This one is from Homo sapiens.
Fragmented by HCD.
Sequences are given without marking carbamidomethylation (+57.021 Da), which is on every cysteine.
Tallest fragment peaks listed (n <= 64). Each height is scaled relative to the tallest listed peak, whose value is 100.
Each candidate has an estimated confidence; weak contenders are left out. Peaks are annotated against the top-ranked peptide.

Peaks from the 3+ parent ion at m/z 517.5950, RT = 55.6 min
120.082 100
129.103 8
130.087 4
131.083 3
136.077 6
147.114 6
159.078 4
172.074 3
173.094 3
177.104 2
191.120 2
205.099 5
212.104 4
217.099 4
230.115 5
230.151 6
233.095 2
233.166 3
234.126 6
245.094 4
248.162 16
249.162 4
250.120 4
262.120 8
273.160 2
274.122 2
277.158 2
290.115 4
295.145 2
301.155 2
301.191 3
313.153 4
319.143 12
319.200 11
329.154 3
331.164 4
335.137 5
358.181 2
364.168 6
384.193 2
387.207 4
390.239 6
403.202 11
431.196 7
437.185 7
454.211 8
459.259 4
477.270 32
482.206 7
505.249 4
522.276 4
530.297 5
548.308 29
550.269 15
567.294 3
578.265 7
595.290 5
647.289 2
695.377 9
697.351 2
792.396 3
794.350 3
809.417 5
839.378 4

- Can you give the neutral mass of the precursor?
  1549.763 Da, where the mass equals 3 times (m/z − 1.00728).

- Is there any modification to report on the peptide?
  No, none.

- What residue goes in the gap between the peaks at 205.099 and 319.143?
  The spacing of 114.044 matches asparagine (N), whose residue mass is 114.043.

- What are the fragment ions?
  147.114	y(1) +K
248.162	y(2) +T
319.200	y(3) +A
390.239	y(4) +A
477.270	y(5) +S
548.308	y(6) +A
695.377	y(7) +F
809.417	y(8) +N
205.099	b(2) +FG
319.143	b(3) +N
482.206	b(4) +Y
595.290	b(5) +L
129.103	y(1)-H2O
130.087	y(1)-NH3
230.151	y(2)-H2O
301.191	y(3)-H2O
459.259	y(5)-H2O
530.297	y(6)-H2O
792.396	y(8)-NH3
578.265	b(5)-NH3
839.378	b(7)-NH3
177.104	a(2)
454.211	a(4)
567.294	a(5)
131.083	internal AS-CO
159.078	internal AS
172.074	internal GN
173.094	internal AT
212.104	internal ASA-H2O
230.115	internal ASA
234.126	internal FN-CO
249.162	internal YL-CO
262.120	internal FN
277.158	internal YL
301.155	internal ASAA
331.164	internal SAAT
335.137	internal GNY
522.276	internal LFNF
120.082	imm F
136.077	imm Y

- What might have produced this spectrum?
  FGNYLFNFASAATK (prob. 99%)

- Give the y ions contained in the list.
  y1, y2, y3, y4, y5, y6, y7 and y8.

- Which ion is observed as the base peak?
  That's imm F at m/z 120.082, in other words the immonium ion of phenylalanine.

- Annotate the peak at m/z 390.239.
  m/z 390.239 is identified as y(4), representing the last 4 residues (AATK), charge 1+.

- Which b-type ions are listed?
  b2, b3, b4 and b5.